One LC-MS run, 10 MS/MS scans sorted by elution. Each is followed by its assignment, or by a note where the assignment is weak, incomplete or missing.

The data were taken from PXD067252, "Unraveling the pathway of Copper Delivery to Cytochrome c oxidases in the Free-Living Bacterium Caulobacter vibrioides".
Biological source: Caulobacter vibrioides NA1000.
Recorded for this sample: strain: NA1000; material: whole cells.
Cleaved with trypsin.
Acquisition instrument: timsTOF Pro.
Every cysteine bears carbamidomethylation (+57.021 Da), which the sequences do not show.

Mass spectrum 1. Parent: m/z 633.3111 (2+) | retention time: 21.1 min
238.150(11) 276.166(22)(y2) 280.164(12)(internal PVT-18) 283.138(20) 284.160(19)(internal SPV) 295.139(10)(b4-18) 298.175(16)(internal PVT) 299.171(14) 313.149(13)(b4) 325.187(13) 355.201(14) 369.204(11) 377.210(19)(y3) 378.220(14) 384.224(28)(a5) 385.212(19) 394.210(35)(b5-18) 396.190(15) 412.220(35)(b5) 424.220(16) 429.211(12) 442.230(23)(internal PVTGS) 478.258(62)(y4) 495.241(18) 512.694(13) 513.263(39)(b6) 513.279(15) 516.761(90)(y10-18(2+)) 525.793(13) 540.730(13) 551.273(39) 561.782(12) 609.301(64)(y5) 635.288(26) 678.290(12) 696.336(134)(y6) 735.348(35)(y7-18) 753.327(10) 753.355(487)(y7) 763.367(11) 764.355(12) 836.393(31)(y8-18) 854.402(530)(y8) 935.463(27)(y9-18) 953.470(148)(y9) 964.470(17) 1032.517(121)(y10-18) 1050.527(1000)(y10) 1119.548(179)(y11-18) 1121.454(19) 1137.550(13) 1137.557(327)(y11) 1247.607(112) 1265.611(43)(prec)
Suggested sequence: GASPVTGSMTTTR (very strong, 99%)
Monoisotopic mass: 1264.6082 Da; Matched intensity: 87%; Source protein: Flagellar hook protein FlgE (flgE, P35806); Residues the ladder does not order: G1-A2, T12-R13

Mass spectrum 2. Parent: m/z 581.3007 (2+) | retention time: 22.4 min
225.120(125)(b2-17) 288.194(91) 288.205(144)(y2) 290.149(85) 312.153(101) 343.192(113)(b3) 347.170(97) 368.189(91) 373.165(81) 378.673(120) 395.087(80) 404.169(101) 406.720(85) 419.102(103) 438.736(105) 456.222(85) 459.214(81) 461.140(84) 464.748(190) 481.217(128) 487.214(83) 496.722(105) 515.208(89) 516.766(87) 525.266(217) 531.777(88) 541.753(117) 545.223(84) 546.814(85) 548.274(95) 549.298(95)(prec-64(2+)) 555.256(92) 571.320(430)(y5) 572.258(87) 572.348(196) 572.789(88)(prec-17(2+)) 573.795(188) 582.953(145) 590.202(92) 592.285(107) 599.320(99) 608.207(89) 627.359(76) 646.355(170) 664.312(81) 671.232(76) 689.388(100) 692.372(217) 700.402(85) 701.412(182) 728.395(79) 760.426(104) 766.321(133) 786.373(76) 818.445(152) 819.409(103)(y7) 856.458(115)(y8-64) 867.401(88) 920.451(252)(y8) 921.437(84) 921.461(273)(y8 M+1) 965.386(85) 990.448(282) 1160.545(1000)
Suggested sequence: IQTTM(ox)PADLR (strong, 90%)
Monoisotopic mass: 1160.5860 Da; Matched intensity: 20%; Source protein: Polyphosphate kinase (ppk1, A0A0H3C7E3); Residues the ladder does not order: I1-Q2, T4-M5, P6-D8, L9-R10

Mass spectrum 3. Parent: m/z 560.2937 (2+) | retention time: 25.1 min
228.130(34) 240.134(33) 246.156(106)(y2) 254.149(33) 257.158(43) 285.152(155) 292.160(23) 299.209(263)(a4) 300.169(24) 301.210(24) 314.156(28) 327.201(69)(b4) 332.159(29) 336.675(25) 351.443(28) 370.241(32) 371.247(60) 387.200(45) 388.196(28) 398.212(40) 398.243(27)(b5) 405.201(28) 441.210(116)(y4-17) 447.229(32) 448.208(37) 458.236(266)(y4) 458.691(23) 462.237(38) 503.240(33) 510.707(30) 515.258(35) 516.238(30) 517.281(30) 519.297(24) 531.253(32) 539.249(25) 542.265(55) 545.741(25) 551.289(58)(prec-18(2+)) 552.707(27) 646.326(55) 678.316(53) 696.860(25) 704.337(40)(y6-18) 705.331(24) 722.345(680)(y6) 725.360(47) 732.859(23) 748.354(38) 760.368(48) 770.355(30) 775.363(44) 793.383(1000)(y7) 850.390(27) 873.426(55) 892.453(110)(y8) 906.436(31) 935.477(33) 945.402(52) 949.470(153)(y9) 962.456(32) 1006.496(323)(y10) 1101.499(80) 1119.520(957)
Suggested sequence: IGGVAYTPDAR (very strong, 99%)
Monoisotopic mass: 1118.5720 Da; Matched intensity: 53%; Source protein: Metal-dependent hydrolase (CCNA_01897, A0A0H3C7N9); Residues the ladder does not order: Y6-T7, P8-D9, A10-R11

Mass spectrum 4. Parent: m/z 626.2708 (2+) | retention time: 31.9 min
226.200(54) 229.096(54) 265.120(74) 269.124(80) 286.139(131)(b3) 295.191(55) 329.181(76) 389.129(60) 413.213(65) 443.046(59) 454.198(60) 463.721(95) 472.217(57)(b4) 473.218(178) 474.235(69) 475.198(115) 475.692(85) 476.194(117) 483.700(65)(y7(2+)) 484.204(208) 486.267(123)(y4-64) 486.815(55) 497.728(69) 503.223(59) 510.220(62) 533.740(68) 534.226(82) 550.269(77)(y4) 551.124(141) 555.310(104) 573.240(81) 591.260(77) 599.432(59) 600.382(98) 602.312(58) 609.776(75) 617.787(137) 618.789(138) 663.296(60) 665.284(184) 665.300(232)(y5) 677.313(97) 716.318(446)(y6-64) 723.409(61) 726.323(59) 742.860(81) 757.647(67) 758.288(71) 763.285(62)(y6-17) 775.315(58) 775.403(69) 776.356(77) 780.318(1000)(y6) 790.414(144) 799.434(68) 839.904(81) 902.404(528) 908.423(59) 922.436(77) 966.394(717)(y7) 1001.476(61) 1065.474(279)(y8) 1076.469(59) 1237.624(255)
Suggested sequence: ADVWDDM(ox)LDR (very strong, 99%)
Monoisotopic mass: 1250.5238 Da; Matched intensity: 39%; Source protein: Very-long-chain acyl-CoA synthetase (CCNA_02384, A0A0H3CAI6); Residues the ladder does not order: A1-D2, M7-R10

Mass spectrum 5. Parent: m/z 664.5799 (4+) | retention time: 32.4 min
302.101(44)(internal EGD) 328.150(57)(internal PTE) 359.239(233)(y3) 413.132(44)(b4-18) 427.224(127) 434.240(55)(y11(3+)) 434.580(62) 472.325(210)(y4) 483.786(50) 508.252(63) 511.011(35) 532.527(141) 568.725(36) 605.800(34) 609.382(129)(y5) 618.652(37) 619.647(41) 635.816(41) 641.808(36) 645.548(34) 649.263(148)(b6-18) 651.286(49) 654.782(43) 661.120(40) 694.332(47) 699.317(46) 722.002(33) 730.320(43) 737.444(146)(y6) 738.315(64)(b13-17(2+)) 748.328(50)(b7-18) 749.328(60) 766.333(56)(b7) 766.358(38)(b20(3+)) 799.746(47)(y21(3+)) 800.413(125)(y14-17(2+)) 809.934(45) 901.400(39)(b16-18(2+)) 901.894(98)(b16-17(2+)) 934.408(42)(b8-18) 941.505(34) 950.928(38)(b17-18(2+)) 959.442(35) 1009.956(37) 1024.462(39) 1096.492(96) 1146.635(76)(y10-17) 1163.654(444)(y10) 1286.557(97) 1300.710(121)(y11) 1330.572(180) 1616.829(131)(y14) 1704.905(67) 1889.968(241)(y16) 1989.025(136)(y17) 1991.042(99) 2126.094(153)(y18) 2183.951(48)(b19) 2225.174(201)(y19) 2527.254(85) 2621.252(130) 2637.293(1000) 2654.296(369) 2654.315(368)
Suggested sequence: EEGDVHVWSSTQHPTEVQHLIAR (very strong, 99%)
Monoisotopic mass: 2654.2837 Da; Matched intensity: 46%; Source protein: Xanthine dehydrogenase large subunit (CCNA_02701, A0A0H3CAI4); Residues the ladder does not order: G3-D4, W8-S9, S10-Q12, P14-V17, I21-R23

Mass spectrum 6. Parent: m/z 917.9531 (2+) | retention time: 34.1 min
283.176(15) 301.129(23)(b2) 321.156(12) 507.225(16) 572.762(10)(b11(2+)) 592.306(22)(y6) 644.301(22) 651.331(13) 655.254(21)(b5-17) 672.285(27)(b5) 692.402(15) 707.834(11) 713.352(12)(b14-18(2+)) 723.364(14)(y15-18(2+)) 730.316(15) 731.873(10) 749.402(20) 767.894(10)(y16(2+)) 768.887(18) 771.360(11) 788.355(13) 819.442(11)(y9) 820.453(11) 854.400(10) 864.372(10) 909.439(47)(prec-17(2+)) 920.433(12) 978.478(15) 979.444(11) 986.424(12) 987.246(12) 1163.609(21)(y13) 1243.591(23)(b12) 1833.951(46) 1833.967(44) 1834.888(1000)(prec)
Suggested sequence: WNAYHGSTVAGVSLGGMK (strong, 90%)
Monoisotopic mass: 1833.8832 Da; Matched intensity: 77%; Source protein: Acetyl ornithine aminotransferase (CCNA_03233, A0A0H3CBV1); Residues the ladder does not order: W1-N2, A3-H5, G6-V9, A10-G11, S13-K18

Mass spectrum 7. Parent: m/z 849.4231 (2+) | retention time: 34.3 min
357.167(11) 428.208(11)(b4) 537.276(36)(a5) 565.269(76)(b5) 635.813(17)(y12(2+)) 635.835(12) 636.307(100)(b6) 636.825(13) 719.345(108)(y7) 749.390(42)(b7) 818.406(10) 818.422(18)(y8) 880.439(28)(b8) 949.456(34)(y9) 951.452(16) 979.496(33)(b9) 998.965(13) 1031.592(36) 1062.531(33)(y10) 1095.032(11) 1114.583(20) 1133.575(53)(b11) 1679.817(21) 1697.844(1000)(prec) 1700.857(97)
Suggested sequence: LENAHAIMVPGGFGER (strong, 90%)
Monoisotopic mass: 1696.8355 Da; Matched intensity: 86%; Source protein: CTP synthase (pyrG, B8GW64); Residues the ladder does not order: L1-A4, P10-G11, G12-R16

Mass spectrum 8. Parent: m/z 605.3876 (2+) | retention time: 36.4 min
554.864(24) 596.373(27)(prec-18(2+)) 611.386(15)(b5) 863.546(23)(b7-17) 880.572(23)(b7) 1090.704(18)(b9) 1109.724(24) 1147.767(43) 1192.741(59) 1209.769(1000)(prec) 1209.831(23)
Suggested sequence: RVEIILRPLT (strong, 90%)
Monoisotopic mass: 1208.7605 Da; Matched intensity: 86%; Source protein: Outer membrane protein (CCNA_00201, A0A0H3C5D4); Residues the ladder does not order: R1-I5, L6-R7, P8-L9

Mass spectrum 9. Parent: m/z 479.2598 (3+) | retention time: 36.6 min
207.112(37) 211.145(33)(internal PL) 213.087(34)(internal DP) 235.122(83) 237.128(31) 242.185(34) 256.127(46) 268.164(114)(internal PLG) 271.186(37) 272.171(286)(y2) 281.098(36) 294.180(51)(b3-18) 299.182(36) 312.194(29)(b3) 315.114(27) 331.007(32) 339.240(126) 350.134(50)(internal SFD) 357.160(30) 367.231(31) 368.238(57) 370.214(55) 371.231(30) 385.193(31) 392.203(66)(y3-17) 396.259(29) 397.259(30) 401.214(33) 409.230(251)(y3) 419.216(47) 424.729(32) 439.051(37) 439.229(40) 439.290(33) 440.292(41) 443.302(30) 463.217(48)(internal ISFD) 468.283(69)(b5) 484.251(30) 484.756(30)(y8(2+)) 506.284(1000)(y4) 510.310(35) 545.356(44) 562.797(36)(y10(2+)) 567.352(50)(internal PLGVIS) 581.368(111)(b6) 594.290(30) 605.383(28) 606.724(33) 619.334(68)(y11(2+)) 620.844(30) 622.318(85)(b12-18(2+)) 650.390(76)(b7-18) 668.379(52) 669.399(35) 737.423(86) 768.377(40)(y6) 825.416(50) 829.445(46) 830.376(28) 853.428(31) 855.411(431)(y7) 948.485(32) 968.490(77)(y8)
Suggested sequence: TPLGVISFDPHPR (very strong, 99%)
Monoisotopic mass: 1434.7619 Da; Matched intensity: 64%; Source protein: Riboflavin biosynthesis protein (CCNA_00740, A0A0H3C659); Residues the ladder does not order: T1-P2, G4-V5, F8-D9, P12-R13

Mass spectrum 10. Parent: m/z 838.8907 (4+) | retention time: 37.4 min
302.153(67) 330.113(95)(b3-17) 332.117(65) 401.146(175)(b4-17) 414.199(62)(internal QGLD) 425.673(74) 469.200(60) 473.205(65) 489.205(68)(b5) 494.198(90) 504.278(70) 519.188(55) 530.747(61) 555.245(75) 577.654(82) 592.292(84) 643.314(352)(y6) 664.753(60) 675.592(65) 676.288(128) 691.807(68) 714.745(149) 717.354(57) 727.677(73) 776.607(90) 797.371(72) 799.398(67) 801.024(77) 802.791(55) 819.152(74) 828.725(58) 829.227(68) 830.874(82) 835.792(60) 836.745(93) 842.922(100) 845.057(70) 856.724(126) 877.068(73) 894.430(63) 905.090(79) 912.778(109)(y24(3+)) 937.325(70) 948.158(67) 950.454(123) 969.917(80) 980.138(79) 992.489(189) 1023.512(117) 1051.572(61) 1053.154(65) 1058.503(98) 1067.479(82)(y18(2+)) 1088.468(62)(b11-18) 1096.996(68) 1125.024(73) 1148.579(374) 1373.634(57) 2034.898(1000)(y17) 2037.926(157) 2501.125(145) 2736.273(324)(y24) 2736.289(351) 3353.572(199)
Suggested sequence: QAM(ox)AAQGLDGFLVPHEDEHQNEYLPAANDR (weak, 60%)